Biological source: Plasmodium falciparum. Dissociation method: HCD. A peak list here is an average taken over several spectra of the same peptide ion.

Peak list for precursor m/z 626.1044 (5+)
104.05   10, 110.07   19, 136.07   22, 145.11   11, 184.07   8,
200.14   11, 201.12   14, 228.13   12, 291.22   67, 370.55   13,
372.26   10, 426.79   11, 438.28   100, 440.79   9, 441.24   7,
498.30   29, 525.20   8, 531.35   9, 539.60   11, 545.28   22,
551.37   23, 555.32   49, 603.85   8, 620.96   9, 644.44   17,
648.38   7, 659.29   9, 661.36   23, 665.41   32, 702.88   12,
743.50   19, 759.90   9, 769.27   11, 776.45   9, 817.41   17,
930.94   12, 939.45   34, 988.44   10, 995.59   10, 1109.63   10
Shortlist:
#1 [iTRAQ4plex]-NK[iTRAQ4plex]IVHDNPDT[Phospho]NDEDINMQNLFK[iTRAQ4plex] | 99%
Mods: an iTRAQ 4-plex tag on the N-terminus, an iTRAQ 4-plex tag on K2, phosphorylation on T10 and an iTRAQ 4-plex tag on K22 | Calculated mass: 3125.4854 Da | Explained intensity: 83% | Backbone bonds with an ion: 13 of 21
Interpreted peaks:
104.05   10 [imm M], 110.07   19 [imm H], 136.07   22 [?], 145.11   11 [cleaved tag], 184.07   8 [?],
200.14   11 [internal IN-28], 201.12   14 [?], 228.13   12 [internal IN], 291.22   67 [y1], 370.55   13 [b7^3+],
372.26   10 [b4^2+], 426.79   11 [?], 438.28   100 [y2], 440.79   9 [b5^2+], 441.24   7 [b9^3+],
498.30   29 [b6^2+], 525.20   8 [?], 531.35   9 [b2], 539.60   11 [?], 545.28   22 [?],
551.37   23 [y3], 555.32   49 [b7^2+], 603.85   8 [b8^2+], 620.96   9 [?], 644.44   17 [b3],
648.38   7 [y4-17], 659.29   9 [b14^3+], 661.36   23 [b9^2+], 665.41   32 [y4], 702.88   12 [b10-98^2+],
743.50   19 [b4], 759.90   9 [b11-98^2+], 769.27   11 [?], 776.45   9 [y5-17], 817.41   17 [b12-98^2+],
930.94   12 [?], 939.45   34 [b14-98^2+], 988.44   10 [b14^2+], 995.59   10 [b6], 1109.63   10 [b7]